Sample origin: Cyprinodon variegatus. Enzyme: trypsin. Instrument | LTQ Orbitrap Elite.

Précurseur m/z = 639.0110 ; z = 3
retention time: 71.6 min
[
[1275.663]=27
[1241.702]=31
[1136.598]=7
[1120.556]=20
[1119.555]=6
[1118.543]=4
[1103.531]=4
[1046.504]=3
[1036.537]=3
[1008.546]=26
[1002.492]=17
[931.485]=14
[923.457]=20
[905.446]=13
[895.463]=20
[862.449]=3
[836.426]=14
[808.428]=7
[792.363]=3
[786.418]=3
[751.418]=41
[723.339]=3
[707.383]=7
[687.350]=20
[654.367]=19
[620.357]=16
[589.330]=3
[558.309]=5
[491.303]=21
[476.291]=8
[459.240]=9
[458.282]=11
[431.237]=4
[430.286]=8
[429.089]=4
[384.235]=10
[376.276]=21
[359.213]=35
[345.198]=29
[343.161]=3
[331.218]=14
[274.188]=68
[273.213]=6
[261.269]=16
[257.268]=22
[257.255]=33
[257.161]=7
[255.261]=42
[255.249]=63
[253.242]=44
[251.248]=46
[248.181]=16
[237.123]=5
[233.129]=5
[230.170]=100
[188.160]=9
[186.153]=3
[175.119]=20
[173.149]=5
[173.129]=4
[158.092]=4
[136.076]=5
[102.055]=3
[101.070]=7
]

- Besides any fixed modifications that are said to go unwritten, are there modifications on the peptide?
  Yes, namely a TMT 6/10/11-plex tag on K14.

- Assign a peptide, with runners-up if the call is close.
  INRPPEESIQPYDK[TMT6plex] (99%)

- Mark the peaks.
  376.276 (y1), 491.303 (y2), 654.367 (y3), 751.418 (y4), 384.235 (b3), 707.383 (b6), 836.426 (b7), 923.457 (b8), 1036.537 (b9), 862.449 (y5-NH3), 431.237 (y5-H2O^2), 905.446 (b8-H2O), 808.428 (a7), 895.463 (a8), 1008.546 (a9), 101.070 (Q immonium), 102.055 (E immonium), 136.076 (Y immonium), 230.170 (cleaved tag)

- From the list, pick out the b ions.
  b3, b6, b7, b8 and b9.

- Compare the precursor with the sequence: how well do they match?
  m/z (calc) = 639.0089; error = +3.2 ppm.

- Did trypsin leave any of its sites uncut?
  Zero missed sites.

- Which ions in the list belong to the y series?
  y1, y2, y3 and y4.